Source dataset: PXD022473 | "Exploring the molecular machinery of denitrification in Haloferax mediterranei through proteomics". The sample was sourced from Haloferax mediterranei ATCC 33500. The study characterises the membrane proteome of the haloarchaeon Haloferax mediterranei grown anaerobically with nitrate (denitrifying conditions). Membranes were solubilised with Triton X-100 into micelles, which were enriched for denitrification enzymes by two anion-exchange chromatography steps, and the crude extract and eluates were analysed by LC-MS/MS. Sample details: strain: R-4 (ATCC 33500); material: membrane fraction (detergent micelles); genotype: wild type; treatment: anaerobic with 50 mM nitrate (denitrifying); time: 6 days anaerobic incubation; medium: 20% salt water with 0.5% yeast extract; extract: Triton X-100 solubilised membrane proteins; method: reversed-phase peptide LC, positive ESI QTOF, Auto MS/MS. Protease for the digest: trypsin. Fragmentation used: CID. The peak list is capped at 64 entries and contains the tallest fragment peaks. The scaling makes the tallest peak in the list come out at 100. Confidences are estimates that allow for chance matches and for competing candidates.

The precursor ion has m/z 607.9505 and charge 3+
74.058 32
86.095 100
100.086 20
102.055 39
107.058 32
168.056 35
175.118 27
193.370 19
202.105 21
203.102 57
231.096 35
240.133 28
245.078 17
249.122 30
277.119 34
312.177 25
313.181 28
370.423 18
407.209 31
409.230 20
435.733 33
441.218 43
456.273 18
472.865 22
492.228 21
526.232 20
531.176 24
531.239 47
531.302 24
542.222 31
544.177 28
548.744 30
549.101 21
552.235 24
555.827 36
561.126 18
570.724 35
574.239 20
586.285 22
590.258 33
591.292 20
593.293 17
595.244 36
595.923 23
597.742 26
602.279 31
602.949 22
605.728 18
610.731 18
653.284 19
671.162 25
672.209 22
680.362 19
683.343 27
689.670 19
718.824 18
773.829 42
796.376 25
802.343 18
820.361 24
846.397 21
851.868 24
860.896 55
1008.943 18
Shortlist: {"TEGVHEEIEDELEHR": "99%"}
Molecular formula: C75H116N22O31 | Calculated monoisotopic mass: 1820.8177 Da | Bond coverage: 7 of 14 | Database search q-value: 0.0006 | Organism: Haloferax mediterranei | Stretches of unproven order: G3-E6, E7-D10, E11-L12
Ions assigned:
74.058 32 immonium T
86.095 100 immonium L/I
100.086 20 ?
102.055 39 immonium E
107.058 32 ?
168.056 35 ?
175.118 27 y1
193.370 19 ?
202.105 21 ?
203.102 57 a2
231.096 35 b2
240.133 28 ?
245.078 17 ?
249.122 30 ?
277.119 34 ?
312.177 25 y2
313.181 28 ?
370.423 18 ?
407.209 31 ?
409.230 20 ?
435.733 33 ?
441.218 43 y3
456.273 18 ?
472.865 22 ?
492.228 21 ?
526.232 20 ?
531.176 24 ?
531.239 47 ?
531.302 24 ?
542.222 31 ?
544.177 28 ?
548.744 30 ?
549.101 21 ?
552.235 24 ?
555.827 36 ?
561.126 18 ?
570.724 35 ?
574.239 20 ?
586.285 22 ?
590.258 33 ?
591.292 20 ?
593.293 17 ?
595.244 36 ?
595.923 23 ?
597.742 26 ?
602.279 31 ?
602.949 22 ?
605.728 18 ?
610.731 18 ?
653.284 19 b6
671.162 25 ?
672.209 22 ?
680.362 19 ?
683.343 27 y5
689.670 19 ?
718.824 18 ?
773.829 42 ?
796.376 25 y13²⁺
802.343 18 ?
820.361 24 ?
846.397 21 ?
851.868 24 ?
860.896 55 y14²⁺
1008.943 18 ?